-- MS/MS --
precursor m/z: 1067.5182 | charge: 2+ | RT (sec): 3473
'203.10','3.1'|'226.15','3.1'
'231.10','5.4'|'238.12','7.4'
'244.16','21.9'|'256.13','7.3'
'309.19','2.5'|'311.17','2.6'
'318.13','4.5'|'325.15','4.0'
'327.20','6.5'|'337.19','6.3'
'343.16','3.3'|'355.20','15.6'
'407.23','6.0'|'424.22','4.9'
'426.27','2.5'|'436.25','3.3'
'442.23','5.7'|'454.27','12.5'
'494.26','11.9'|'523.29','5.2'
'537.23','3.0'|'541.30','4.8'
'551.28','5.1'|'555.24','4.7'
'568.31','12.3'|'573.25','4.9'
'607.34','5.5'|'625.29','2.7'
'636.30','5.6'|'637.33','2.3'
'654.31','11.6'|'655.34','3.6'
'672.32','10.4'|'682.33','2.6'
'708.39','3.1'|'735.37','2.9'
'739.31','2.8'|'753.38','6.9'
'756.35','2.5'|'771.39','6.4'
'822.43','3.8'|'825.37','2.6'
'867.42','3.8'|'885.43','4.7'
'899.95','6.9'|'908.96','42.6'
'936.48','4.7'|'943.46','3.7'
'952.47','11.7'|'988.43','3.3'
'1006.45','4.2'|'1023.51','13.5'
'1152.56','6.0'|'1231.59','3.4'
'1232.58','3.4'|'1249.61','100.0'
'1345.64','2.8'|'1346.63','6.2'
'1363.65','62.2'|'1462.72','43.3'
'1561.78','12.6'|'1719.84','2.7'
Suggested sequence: TESPGTVVNPESNNTISYPK
Certainty: 0.99
Explained intensity: 86%
Bonds covered: 16 of 19
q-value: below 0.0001
Protein's organism: Pisum sativum
Measured neutral mass: 2133.022 Da
Stretches of unproven order: T1-E2, G5-T6, P19-K20
Peak assignments: 203.10 [a2], 226.15 [y2-H2O], 231.10 [b2], 238.12 [internal-PGT-H2O], 244.16 [y2], 256.13 [internal-PGT], 311.17 [internal-VNP], 318.13 [b3], 343.16 [internal-SPGT], 355.20 [internal-PGTV], 407.23 [y3], 454.27 [internal-PGTVV], 494.26 [y4], 555.24 [b6-H2O], 568.31 [internal-PGTVVN], 573.25 [b6], 607.34 [y5], 654.31 [b7-H2O], 672.32 [b7], 682.33 [y12++], 708.39 [y6], 753.38 [b8-H2O], 771.39 [b8], 822.43 [y7], 867.42 [b9-H2O], 885.43 [b9], 899.95 [y17-H2O++], 908.96 [y17++], 936.48 [y8], 943.46 [y18-H2O++], 952.47 [y18++], 1023.51 [y9], 1152.56 [y10], 1231.59 [y11-H2O], 1232.58 [y11-NH3], 1249.61 [y11], 1345.64 [y12-H2O], 1346.63 [y12-NH3], 1363.65 [y12], 1462.72 [y13], 1561.78 [y14], 1719.84 [y16]

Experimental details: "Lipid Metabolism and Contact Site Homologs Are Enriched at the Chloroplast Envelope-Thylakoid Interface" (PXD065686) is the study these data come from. In terms of species, the sample is from Lathyrus oleraceus. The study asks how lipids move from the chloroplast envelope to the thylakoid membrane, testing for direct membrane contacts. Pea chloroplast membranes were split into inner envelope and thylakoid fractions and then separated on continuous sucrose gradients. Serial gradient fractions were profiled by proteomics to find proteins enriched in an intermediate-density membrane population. Experimental condition: material: chloroplast membrane fraction; extract: sucrose gradient membrane fraction, in-gel tryptic digest. The protease used was trypsin. Measurements were performed with Orbitrap Eclipse as the instrument.